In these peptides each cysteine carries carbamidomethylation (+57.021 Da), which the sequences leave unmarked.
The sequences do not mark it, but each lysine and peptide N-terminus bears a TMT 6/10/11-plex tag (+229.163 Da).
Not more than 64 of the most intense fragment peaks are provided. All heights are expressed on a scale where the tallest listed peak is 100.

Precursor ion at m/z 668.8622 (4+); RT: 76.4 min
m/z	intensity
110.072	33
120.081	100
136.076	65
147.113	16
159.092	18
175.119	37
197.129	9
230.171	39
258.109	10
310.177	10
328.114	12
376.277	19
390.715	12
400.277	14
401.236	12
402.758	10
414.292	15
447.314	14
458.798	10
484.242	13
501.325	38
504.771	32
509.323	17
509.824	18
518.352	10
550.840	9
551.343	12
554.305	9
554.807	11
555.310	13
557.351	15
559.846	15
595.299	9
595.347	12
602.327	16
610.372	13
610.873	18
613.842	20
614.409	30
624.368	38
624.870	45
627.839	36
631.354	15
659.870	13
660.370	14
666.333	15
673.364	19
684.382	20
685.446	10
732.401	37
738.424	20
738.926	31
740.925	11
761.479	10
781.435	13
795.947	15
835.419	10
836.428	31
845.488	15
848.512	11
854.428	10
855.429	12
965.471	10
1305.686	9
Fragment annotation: 175.119 is y1 +R | 602.327 is y5 | 673.364 is y6 +A | 836.428 is y7 +Y | 965.471 is y8 +E | 1305.686 is y11 +LQV | 400.277 is b2 +AV | 501.325 is b3 +T | 614.409 is b4 +I | 761.479 is b5 +F | 848.512 is b6 +S | 627.839 is b10^2 | 684.382 is b11^2 +L | 740.925 is b12^2 +L | 855.429 is y15-H2O^2 | 795.947 is b13-H2O^2 | 845.488 is b14-H2O^2 | 258.109 is internal QE | 110.072 is immonium H | 120.081 is immonium F | 136.076 is immonium Y | 230.171 is whole tag
Match: AVTIFSPDGHLLQVEYAQEAVR
Chance of being right: 0.99
Alternative assignments: none in contention
Precursor error: +0.9 ppm
Share of listed intensity explained: 46%
Bond coverage: 13 of 21
Protein match: Proteasome subunit alpha type-7-1 (Prosalpha4, P22769)
Protein's organism: Drosophila melanogaster
Neutral mass: 2671.420 Da
Order not shown by the fragments: A1-V2, P7-H10, Q13-V14, Q18-V21

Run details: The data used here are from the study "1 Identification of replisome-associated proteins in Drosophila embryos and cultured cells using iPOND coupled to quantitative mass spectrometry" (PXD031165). organism=Drosophila melanogaster. Sample details: extract: iPOND streptavidin pull-down of EdU-labelled nascent chromatin; multiplexed conditions: EdU pulse and thymidine chase replicates. Peptides were generated by digestion with trypsin. Fragmentation type: HCD.